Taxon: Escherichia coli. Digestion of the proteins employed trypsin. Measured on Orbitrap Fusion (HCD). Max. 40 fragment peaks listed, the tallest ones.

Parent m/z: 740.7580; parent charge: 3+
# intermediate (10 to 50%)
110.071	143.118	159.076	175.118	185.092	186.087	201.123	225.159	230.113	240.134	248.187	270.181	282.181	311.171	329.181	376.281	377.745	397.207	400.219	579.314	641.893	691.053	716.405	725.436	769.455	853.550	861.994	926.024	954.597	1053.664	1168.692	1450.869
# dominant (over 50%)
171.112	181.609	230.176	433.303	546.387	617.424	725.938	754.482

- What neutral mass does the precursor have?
  Subtract 1.00728 from the m/z and multiply the result by 3: 2219.252 Da.

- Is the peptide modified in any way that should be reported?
  Yes, it bears a TMT 6/10/11-plex tag on K21.

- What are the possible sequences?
  VAVTGAGQSPALDVTVHAIGK(tmt)
Confidence: high

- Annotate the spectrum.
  {"y5": 754.482, "y2": 433.303, "y4": 617.424, "y3": 546.387, "b2": 171.112, "PALD internal": 397.207, "y7": 954.597, "y12++": 725.436, "y1": 376.281, "a2": 143.118, "y5++": 377.745, "y6": 853.550, "H immonium": 110.071, "y9": 1168.692, "TG internal": 159.076, "y8": 1053.664, "VT internal": 201.123, "TGA internal": 230.113, "GQ internal": 186.087, "PAL internal": 282.181, "b3": 270.181, "SP internal": 185.092, "AVTG internal": 329.181}